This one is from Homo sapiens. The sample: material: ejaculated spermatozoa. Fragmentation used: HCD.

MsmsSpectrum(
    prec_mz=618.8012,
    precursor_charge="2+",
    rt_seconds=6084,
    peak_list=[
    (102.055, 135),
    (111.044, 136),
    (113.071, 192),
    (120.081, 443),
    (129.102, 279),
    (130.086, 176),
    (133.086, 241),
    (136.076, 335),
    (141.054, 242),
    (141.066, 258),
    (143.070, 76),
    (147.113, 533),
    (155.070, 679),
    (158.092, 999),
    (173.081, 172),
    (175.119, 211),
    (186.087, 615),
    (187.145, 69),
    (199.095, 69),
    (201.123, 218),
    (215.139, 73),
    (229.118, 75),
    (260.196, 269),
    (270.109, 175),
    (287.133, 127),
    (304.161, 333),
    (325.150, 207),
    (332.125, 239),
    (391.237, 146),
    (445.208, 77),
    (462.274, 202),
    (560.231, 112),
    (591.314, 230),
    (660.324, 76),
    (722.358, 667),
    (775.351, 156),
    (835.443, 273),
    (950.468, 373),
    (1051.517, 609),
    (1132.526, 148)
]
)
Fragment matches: immonium E 102.055 | y1-H2O 129.102 | y1-NH3 130.086 | y1 147.113 | a2 158.092 | b2 186.087 | int(DI-CO) 201.123 | int(DI) 229.118 | y2 260.196 | b3-NH3 270.109 | b3 287.133 | int(MEA) 332.125 | y3 391.237 | int(IMEA) 445.208 | y4 462.274 | y5 591.314 | y6 722.358 | y7 835.443 | y8 950.468 | y9 1051.517
Likeliest peptide: NATDIMEAMLK (0.99)
Theoretical neutral mass: 1235.5890 Da; Share of listed intensity explained: 60%; Neutral mass: 1235.588 Da; Residues the ladder does not order: N1-A2